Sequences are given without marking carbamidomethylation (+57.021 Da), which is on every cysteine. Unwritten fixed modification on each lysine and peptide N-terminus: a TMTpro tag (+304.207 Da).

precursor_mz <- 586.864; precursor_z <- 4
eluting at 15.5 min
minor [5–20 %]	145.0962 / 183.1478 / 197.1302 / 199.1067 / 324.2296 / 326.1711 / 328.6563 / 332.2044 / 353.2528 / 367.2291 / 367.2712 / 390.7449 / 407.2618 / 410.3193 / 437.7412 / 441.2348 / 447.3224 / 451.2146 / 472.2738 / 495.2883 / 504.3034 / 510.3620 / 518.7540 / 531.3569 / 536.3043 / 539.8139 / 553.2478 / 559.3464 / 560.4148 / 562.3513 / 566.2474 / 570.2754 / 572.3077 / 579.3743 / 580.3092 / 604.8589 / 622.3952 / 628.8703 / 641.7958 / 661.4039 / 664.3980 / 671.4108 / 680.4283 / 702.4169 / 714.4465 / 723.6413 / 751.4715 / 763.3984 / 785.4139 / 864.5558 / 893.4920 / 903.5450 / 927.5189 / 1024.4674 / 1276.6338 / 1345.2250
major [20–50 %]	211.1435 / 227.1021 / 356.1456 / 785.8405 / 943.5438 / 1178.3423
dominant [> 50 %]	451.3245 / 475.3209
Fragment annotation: y1 = 451.3245, y2 = 579.3743, y3 = 680.4283, y4 = 751.4715, y5 = 864.5558, b2 = 475.3209, b6 = 943.5438, y2-NH3 = 562.3513, y3-NH3^2 = 332.2044, y4-H2O^2 = 367.2291, a2 = 447.3224, a3 = 560.4148, internal LLP = 324.2296, internal PEE = 356.1456, internal ELTP = 441.2348, internal PEELT = 570.2754
Rank 1: GLLPEELTPLILATQK
Reliability: highly likely
Not ruled out: none
PTMs: only the fixed ones; From protein: Electron transfer flavoprotein subunit alpha, mitochondrial (ETFA, P13804); Residues: 86-101; Order not fixed by the main ion series: G1-L2, L3-E6, L7-I11

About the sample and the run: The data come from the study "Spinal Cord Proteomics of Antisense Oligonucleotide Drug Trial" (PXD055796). The sample derives from Homo sapiens. Enzyme: trypsin. The measurements used Orbitrap Astral as the mass spectrometer and HCD for fragmentation.